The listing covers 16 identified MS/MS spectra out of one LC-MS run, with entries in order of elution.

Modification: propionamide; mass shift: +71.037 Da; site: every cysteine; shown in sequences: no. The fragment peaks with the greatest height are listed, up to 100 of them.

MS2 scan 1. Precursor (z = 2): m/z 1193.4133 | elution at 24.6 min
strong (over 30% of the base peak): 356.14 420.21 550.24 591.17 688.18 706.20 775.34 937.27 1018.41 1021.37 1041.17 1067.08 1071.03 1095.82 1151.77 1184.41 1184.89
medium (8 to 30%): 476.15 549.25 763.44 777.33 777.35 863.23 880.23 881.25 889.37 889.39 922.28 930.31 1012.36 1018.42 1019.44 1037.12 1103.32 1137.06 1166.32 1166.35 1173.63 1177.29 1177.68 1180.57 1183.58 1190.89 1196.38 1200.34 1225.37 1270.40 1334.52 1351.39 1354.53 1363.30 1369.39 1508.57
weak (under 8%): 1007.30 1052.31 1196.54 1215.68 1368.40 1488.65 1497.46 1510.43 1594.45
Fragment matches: 420.21 = y3; 549.25 = y4; 775.34 = y6; 889.39 = y7; 1018.42 = y8; 1334.52 = y11; 476.15 = b4; 591.17 = b5; 706.20 = b6; 880.23 = b7; 937.27 = b8; 1052.31 = b9; 1166.35 = b10; 1368.40 = b12; 1497.46 = b13; 688.18 = b6-H2O; 1351.39 = b12-NH3; 1594.45 = b14-NH3; 1184.41 = precursor-H2O^2; 1184.89 = precursor-NH3^2
Peptide call: CDGEDDCGDNSDENPEECAR - 99%

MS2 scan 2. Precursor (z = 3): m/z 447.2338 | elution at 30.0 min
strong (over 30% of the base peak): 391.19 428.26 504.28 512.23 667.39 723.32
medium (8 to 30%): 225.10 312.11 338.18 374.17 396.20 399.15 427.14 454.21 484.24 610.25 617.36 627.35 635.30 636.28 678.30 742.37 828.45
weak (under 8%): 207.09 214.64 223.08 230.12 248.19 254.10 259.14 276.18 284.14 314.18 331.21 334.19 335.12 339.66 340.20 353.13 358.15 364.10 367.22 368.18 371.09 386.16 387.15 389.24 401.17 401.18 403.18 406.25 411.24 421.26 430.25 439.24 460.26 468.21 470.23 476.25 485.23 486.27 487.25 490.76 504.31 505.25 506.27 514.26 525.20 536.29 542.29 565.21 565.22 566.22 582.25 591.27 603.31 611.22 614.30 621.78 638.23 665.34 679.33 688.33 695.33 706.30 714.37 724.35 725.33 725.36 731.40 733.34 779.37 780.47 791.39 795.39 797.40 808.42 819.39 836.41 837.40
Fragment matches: 391.19 = y3; 504.28 = y4; 617.36 = y5; 731.40 = y6; 828.45 = y7; 338.18 = b3; 512.23 = b4; 723.32 = b6; 836.41 = b7; 486.27 = y4-H2O; 487.25 = y4-NH3; 714.37 = y6-NH3; 591.27 = b5-H2O; 706.30 = b6-NH3; 819.39 = b7-NH3; 484.24 = a4; 695.33 = a6; 399.15 = internal-SHC
Peptide call: ISHCPNILTDR - 99%

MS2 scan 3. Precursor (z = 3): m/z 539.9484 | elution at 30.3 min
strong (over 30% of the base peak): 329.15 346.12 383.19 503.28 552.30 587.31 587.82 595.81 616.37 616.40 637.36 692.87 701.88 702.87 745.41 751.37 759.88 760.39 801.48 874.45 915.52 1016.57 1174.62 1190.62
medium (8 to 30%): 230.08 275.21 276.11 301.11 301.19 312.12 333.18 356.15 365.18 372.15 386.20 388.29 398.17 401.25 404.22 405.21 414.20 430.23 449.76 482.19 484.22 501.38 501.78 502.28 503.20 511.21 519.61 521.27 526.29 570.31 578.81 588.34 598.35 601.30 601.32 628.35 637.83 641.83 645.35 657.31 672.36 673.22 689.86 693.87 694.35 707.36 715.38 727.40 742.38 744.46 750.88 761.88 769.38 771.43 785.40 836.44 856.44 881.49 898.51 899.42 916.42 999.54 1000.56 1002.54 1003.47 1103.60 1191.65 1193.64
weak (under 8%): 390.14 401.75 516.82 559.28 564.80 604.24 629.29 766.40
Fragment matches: 275.21 = y2; 388.29 = y3; 501.38 = y4; 616.40 = y5; 744.46 = y6; 801.48 = y7; 915.52 = y8; 1016.57 = y9; 1190.62 = y10; 595.81 = y10^2; 645.35 = y11^2; 702.87 = y12^2; 759.88 = y13^2; 329.15 = b3; 898.51 = y8-NH3; 449.76 = y8-NH3^2; 999.54 = y9-NH3; 587.31 = y10-NH3^2; 693.87 = y12-H2O^2; 694.35 = y12-NH3^2; 750.88 = y13-H2O^2; 751.37 = y13-NH3^2; 312.12 = b3-NH3; 301.11 = internal-GQD; 390.14 = internal-CTN; 414.20 = internal-GQDL; 760.39 = y13^2 iso1
Peptide call: VNDVCTNGQDLIKK - 99%
Further peaks fit a co-eluting peptide: SEEVATKEELVADAK (3+, m/z 540.28): 346.12 = b3; 404.22 = y4; 503.28 = y5; 616.37 = y6; 745.41 = y7; 1002.54 = y9; 1103.60 = y10

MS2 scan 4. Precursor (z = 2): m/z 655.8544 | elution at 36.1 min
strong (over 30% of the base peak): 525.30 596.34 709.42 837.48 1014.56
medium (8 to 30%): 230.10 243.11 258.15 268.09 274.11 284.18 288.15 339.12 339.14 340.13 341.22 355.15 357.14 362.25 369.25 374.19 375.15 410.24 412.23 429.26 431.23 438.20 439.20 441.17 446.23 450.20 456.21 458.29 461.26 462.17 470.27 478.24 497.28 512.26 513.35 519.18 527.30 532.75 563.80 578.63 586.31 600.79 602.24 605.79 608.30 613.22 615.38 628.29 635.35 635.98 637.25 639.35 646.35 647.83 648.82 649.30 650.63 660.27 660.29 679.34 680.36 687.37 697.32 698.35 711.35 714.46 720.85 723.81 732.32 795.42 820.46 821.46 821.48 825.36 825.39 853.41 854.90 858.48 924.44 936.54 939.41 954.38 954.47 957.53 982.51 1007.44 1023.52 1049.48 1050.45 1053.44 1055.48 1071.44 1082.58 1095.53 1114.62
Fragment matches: 341.22 = y3; 525.30 = y5; 596.34 = y6; 709.42 = y7; 837.48 = y8; 936.54 = y9; 274.11 = b3; 375.15 = b4; 410.24 = y4-H2O; 820.46 = y8-NH3; 357.14 = b4-H2O; 456.21 = b5-H2O; 698.35 = b7-NH3
Peptide call: ADSTVQLAPSPPK - 99%

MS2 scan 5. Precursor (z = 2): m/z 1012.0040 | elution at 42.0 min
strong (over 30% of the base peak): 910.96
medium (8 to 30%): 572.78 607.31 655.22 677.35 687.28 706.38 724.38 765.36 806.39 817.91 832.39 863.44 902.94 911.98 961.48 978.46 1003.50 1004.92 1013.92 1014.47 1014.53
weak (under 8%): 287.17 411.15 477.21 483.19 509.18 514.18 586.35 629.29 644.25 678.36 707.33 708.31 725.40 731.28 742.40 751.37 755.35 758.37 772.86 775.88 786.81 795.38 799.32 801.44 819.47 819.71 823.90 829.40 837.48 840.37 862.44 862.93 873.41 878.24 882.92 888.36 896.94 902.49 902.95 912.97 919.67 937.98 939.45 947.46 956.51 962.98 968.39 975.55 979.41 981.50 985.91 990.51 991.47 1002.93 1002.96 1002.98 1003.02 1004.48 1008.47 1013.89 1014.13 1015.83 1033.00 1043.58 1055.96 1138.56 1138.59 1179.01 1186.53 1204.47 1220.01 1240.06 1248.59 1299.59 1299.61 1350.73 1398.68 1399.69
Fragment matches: 677.35 = y7; 806.39 = y8; 1186.53 = y11; 1299.61 = y12; 1398.68 = y13; 862.44 = y16^2; 910.96 = y17^2; 961.48 = y18^2; 724.38 = b7; 837.48 = b8; 755.35 = y14-H2O^2; 607.31 = b6-H2O; 706.38 = b7-H2O; 819.47 = b8-H2O; 956.51 = b9-H2O; 765.36 = b15-H2O^2; 873.41 = b17-H2O^2; 1002.98 = precursor-H2O^2; 1003.50 = precursor-NH3^2; 1399.69 = y13 iso1
Peptide call: TTPPVEVLHENESGGSEIK - 90%

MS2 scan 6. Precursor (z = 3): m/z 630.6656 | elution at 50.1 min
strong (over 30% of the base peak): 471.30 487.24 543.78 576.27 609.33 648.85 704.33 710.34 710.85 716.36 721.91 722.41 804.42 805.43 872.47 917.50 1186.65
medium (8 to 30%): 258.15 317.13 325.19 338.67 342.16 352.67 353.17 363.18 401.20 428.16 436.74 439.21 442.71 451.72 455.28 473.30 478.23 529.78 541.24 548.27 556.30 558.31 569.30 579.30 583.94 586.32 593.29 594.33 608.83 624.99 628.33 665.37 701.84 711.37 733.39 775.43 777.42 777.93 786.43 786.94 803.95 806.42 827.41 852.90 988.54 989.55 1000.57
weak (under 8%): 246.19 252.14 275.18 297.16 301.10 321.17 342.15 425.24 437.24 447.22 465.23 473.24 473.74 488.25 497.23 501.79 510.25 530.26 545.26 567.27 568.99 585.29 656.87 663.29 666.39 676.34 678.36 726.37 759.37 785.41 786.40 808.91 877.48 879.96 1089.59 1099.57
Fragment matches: 471.30 = y4; 586.32 = y5; 733.39 = y6; 804.42 = y7; 917.50 = y8; 988.54 = y9; 1089.59 = y10; 1186.65 = y11; 726.37 = y13^2; 342.15 = b3; 439.21 = b4; 576.27 = b5; 704.33 = b6; 352.67 = b6^2; 401.20 = b7^2; 451.72 = b8^2; 487.24 = b9^2; 543.78 = b10^2; 579.30 = b11^2; 710.34 = b13^2; 258.15 = y2-NH3; 569.30 = y5-NH3; 716.36 = y6-NH3; 786.40 = y7-H2O; 648.85 = y12-H2O^2; 442.71 = b8-H2O^2; 478.23 = b9-H2O^2; 701.84 = b13-NH3^2; 548.27 = a5; 624.99 = precursor-NH3^3; 325.19 = internal-PVQ; 363.18 = internal-PHQ; 510.25 = internal-FPHQ; 710.85 = b13^2 iso1
Peptide call: HGFPHQPTALAFDPVQK - 99%
Further peaks fit a co-eluting peptide: EGMQLISEKPETEAVVK (3+, m/z 630.00): 759.37 = b7; 775.43 = y7; 872.47 = y8; 1000.57 = y9

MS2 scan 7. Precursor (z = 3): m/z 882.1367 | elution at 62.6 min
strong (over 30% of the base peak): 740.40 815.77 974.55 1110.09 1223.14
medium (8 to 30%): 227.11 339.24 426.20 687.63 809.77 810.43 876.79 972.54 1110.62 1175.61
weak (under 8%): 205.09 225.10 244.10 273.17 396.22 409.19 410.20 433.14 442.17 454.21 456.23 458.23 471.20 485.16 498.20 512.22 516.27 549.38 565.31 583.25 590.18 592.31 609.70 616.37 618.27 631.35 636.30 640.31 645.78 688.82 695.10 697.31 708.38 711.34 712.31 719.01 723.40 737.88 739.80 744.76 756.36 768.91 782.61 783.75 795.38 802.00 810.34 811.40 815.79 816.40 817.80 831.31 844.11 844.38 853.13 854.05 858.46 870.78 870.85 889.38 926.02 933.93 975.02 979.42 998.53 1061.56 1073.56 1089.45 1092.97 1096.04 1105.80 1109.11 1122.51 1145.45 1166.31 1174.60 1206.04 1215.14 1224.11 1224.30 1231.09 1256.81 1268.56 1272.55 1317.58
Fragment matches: 972.54 = y10; 926.02 = y19^2; 974.55 = y20^2; 1061.56 = y21^2; 1110.09 = y22^2; 1174.60 = y23^2; 1223.14 = y24^2; 815.77 = y24^3; 426.20 = b4; 697.31 = b6; 858.46 = y9-NH3; 1089.45 = b11-NH3; 1317.58 = b13-NH3; 498.20 = internal-PEPC
Peptide call: AQPEPCPGPTGEVPLKPLSSSGGLVR - 90%

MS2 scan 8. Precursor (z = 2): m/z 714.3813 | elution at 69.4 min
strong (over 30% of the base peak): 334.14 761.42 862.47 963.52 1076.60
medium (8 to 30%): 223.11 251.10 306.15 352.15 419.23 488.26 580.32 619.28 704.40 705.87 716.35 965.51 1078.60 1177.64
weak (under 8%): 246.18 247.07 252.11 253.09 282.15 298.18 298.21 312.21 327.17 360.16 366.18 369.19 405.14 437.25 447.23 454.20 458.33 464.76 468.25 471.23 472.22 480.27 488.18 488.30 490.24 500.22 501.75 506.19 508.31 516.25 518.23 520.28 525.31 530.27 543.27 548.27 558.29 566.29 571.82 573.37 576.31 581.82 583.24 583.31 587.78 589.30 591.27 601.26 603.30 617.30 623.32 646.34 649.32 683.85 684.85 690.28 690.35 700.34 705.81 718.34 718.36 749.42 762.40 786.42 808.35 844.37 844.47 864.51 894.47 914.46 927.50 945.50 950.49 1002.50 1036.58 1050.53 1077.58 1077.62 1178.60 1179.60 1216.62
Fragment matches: 246.18 = y2; 458.33 = y4; 573.37 = y5; 704.40 = y6; 761.42 = y7; 862.47 = y8; 963.52 = y9; 1076.60 = y10; 1177.64 = y11; 251.10 = b2; 352.15 = b3; 566.29 = b5; 844.47 = y8-H2O; 945.50 = y9-H2O; 580.32 = y11-H2O^2; 334.14 = b3-H2O; 447.23 = b4-H2O; 548.27 = b5-H2O; 649.32 = b6-H2O; 223.11 = a2; 705.87 = precursor-NH3^2; 247.07 = internal-MD; 360.16 = internal-MDL; 405.14 = internal-TGMD
Peptide call: SYTLTTGMDLVVK - 99%

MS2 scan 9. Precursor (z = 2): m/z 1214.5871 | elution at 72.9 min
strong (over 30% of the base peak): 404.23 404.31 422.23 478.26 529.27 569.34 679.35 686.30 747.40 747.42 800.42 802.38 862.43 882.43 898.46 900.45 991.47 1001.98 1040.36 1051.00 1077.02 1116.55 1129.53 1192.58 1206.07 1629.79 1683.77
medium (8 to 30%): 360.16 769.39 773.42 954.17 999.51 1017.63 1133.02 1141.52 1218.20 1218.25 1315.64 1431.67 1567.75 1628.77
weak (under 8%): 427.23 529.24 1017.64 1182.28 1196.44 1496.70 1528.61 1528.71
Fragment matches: 422.23 = y3; 747.40 = y6; 862.43 = y7; 991.47 = y8; 1528.71 = y13; 1051.00 = y18^2; 900.45 = b8; 999.51 = b9; 1141.52 = b20^2; 882.43 = b8-H2O; 1133.02 = b20-NH3^2; 1206.07 = precursor-NH3^2
Peptide call: TPEVTCVVVDVSHEDPEVQFK - 90%

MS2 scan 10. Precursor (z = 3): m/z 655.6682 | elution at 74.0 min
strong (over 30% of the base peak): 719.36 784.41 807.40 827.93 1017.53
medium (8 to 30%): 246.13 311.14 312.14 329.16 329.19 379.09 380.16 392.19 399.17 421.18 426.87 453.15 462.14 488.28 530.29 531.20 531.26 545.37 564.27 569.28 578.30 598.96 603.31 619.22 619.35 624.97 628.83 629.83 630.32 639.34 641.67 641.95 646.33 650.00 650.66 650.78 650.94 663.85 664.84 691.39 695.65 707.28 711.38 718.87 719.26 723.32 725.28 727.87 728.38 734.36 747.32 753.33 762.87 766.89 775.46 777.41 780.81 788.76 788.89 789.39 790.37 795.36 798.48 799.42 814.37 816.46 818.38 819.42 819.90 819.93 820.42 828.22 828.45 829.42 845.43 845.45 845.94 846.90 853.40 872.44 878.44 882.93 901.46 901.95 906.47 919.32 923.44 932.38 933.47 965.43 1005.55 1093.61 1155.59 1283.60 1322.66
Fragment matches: 488.28 = y4; 603.31 = y5; 807.40 = y7; 1017.53 = y9; 663.85 = y12^2; 727.87 = y13^2; 784.41 = y14^2; 827.93 = y15^2; 901.46 = y16^2; 311.14 = b2; 789.39 = y7-H2O; 790.37 = y7-NH3; 569.28 = y10-NH3^2; 718.87 = y13-H2O^2; 719.36 = y13-NH3^2; 819.42 = y15-NH3^2; 380.16 = b3-H2O; 650.00 = precursor-NH3^3
Peptide call: YFSLQATHPLGFDDVVR - 99%

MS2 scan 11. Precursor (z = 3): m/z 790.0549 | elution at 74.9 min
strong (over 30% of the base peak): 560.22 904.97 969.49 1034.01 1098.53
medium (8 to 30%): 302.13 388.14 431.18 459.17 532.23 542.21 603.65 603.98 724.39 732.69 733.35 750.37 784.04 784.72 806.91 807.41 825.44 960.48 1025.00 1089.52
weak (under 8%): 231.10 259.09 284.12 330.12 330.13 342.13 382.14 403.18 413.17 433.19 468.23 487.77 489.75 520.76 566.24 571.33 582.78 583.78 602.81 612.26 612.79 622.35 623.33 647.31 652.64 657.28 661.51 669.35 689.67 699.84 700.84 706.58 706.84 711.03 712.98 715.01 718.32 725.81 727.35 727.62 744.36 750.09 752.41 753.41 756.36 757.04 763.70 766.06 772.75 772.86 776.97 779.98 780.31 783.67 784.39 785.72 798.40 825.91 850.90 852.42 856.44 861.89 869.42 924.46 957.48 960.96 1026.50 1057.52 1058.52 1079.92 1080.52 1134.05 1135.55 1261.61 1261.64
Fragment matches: 623.33 = y5; 724.39 = y6; 825.44 = y7; 1057.52 = y9; 1261.61 = y11; 699.84 = y12^2; 750.37 = y13^2; 806.91 = y14^2; 856.44 = y15^2; 904.97 = y16^2; 969.49 = y17^2; 1034.01 = y18^2; 1098.53 = y19^2; 732.69 = y19^3; 1134.05 = y20^2; 756.36 = y20^3; 302.13 = b3; 431.18 = b4; 560.22 = b5; 657.28 = b6; 869.42 = b8; 582.78 = b11^2; 706.84 = b13^2; 520.76 = y9-NH3^2; 798.40 = y14-NH3^2; 960.48 = y17-H2O^2; 960.96 = y17-NH3^2; 1025.00 = y18-H2O^2; 284.12 = b3-H2O; 413.17 = b4-H2O; 542.21 = b5-H2O; 1089.52 = b10-H2O; 647.31 = b12-H2O^2; 403.18 = a4; 784.04 = precursor-H2O^3; 259.09 = internal-EE; 388.14 = internal-EEE; 459.17 = internal-AEEE; 807.41 = y14^2 iso1
Peptide call: TAEEEPVITHGFTMTTEISFK - 99%

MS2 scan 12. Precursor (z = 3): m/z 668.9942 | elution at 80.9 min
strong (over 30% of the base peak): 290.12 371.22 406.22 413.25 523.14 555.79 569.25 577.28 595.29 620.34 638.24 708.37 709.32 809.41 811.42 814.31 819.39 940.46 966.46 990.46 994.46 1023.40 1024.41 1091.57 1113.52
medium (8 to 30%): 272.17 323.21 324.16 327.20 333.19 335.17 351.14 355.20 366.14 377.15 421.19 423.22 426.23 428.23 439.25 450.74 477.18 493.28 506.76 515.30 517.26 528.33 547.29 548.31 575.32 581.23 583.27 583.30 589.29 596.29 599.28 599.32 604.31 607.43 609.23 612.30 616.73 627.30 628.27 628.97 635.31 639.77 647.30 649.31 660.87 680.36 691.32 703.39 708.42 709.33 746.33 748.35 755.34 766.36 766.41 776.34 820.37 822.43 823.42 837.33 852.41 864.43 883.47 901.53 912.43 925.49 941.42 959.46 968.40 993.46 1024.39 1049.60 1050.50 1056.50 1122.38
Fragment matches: 595.29 = y4; 708.37 = y5; 809.41 = y6; 940.46 = y7; 709.33 = b6; 822.43 = b7; 994.46 = b9; 649.31 = b12^2; 577.28 = y4-H2O; 1050.50 = y9-H2O; 583.27 = y10-H2O^2; 691.32 = b6-H2O
Peptide call: KFCTTGIDGAMTIWDFK - 90%

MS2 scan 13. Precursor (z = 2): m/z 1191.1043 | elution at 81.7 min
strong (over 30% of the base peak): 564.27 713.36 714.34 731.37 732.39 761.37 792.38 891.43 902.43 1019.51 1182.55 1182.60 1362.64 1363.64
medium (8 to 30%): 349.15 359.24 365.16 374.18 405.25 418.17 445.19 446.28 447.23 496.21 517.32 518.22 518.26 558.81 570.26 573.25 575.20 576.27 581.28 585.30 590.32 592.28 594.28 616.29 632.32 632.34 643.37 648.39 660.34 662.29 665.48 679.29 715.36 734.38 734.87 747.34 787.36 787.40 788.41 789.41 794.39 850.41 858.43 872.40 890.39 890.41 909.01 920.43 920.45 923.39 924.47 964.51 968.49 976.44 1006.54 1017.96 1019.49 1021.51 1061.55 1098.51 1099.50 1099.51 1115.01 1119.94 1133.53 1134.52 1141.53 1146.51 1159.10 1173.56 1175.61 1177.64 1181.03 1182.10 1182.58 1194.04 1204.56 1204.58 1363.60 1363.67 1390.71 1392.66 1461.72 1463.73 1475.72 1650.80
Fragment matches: 1175.61 = y10; 713.36 = y12^2; 447.23 = b4; 518.26 = b5; 632.32 = b6; 731.37 = b7; 788.41 = b8; 714.34 = b7-NH3; 1159.10 = precursor-CH4SO^2; 1182.10 = precursor-H2O^2; 1182.58 = precursor-NH3^2
Peptide call: TVM[Oxidation]VANVGPASYNVEETLTTLR - 90%
Further peaks fit a co-eluting peptide: LAYTDDLGAVGGACLEDEASALR (2+, m/z 1191.06): 359.24 = y3; 564.27 = b5; 679.29 = b6; 761.37 = y7; 792.38 = b7; 920.43 = b9; 1204.58 = b13

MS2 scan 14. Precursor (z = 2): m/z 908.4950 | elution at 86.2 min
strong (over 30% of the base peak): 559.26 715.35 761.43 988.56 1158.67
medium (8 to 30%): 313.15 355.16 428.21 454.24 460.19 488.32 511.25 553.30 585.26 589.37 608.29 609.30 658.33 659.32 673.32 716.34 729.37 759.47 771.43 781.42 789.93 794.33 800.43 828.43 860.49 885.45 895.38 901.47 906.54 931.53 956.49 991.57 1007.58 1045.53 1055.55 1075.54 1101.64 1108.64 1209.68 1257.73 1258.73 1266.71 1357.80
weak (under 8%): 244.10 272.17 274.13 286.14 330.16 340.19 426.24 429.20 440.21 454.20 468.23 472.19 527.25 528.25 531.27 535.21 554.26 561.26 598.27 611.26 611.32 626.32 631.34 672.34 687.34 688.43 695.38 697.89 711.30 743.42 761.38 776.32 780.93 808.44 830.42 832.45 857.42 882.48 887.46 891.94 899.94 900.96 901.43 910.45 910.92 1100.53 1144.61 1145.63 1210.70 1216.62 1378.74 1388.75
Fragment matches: 761.43 = y7; 860.49 = y8; 931.53 = y9; 988.56 = y10; 1101.64 = y11; 1158.67 = y12; 1257.73 = y13; 286.14 = b3; 460.19 = b4; 559.26 = b5; 658.33 = b6; 715.35 = b7; 828.43 = b8; 885.45 = b9; 956.49 = b10; 1055.55 = b11; 743.42 = y7-H2O; 800.43 = a8; 1258.73 = y13 iso1
Peptide call: ADVCVVGIGAVPATGFLR - 99%

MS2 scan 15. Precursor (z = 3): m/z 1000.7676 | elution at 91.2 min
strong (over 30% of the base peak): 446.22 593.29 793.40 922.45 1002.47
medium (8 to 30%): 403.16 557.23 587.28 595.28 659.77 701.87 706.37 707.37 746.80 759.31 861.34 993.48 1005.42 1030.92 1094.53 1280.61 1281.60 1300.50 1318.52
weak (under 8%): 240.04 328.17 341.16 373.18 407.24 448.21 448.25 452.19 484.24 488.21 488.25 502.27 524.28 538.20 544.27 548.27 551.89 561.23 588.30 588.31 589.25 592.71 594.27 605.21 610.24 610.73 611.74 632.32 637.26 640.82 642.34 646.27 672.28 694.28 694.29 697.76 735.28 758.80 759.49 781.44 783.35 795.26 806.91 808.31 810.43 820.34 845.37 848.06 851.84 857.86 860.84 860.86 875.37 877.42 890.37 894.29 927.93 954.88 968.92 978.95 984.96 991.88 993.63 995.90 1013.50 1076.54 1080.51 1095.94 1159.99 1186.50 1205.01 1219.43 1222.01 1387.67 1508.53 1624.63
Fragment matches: 446.22 = y3; 593.29 = y4; 706.37 = y5; 793.40 = y6; 922.45 = y7; 993.48 = y8; 1094.53 = y9; 1280.61 = y10; 640.82 = y10^2; 783.35 = b7; 1318.52 = b11; 1076.54 = y9-H2O; 1300.50 = b11-H2O; 403.16 = internal-VCE; 488.21 = internal-WTAE; 589.25 = internal-CEVW
Peptide call: EPVVNDEM[Oxidation]CDVCEVWTAESLFPCR - 90%

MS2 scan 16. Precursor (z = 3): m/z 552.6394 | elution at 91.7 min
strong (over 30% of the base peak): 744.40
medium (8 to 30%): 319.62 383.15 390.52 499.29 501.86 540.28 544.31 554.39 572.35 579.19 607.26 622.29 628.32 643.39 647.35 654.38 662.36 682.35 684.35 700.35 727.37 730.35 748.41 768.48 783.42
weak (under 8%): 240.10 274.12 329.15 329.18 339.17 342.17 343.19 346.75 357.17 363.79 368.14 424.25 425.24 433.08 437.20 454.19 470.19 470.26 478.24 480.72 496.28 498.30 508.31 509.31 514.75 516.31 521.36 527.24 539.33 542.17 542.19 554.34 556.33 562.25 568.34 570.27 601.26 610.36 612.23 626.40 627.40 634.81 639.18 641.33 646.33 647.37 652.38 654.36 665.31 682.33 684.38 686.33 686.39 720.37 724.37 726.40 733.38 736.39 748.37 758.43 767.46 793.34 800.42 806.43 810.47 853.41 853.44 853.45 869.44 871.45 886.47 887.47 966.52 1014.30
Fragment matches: 516.31 = y4; 647.35 = y5; 744.40 = y6; 357.17 = b3; 470.26 = b4; 700.35 = b6; 498.30 = y4-H2O; 499.29 = y4-NH3; 726.40 = y6-H2O; 727.37 = y6-NH3; 240.10 = b2-H2O; 682.33 = b6-H2O
Peptide call: QEVITEVIPMLEVR - 90%

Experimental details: Sample species: Homo sapiens. Sample conditions: material: cerebral cortex; clinical group: chronic traumatic encephalopathy; extract: sarkosyl-insoluble fraction. Enzyme: trypsin. Acquisition was done on timsTOF Pro.